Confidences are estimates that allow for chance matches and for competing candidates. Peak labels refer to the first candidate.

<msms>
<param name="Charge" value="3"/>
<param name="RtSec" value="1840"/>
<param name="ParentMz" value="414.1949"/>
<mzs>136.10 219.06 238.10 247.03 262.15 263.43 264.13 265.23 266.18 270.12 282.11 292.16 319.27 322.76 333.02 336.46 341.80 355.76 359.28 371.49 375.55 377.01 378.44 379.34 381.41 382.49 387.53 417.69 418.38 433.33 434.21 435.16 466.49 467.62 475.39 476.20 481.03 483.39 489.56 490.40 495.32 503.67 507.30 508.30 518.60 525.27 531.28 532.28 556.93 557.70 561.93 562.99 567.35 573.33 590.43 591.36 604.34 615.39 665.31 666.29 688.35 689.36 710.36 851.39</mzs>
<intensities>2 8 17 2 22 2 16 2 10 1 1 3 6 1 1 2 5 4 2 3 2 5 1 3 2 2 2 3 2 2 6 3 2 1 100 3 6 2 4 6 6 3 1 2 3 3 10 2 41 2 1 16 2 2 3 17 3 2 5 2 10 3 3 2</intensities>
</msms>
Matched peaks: 262.15 (y2), 434.21 (y4), 531.28 (y5), 266.18 (y5(2+)), 417.69 (y7(2+)), 475.39 (y8(2+)), 556.93 (y9(2+)), 292.16 (b2), 710.36 (b5), 355.76 (b5(2+)), 490.40 (b8(2+)), 264.13 (a2), 136.10 (immonium Y), 435.16 (y4 isotope), 532.28 (y5 isotope)
Best hit: (+57.02)-AYDRFPGDSR (prob. 85%) / something else (prob. 15%)
Modified residues: carbamidomethylation on the N-terminus
Error: -0.3 ppm
Residues the ladder does not order: R4-F5, G7-D8, S9-R10

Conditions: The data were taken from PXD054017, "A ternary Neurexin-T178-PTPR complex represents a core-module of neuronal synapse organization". The study's record names Mus musculus and Rattus norvegicus. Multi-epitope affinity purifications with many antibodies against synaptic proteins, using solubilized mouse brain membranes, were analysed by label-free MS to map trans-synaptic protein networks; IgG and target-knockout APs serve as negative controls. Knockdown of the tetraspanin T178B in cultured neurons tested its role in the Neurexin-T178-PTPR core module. The sample: material: brain membrane fraction; treatment: affinity purification with anti-GBRA1; method: Orbitrap Elite, CID top10. Peptides were generated by digestion with trypsin. MS2 resolution: low (0.5 m/z tolerance).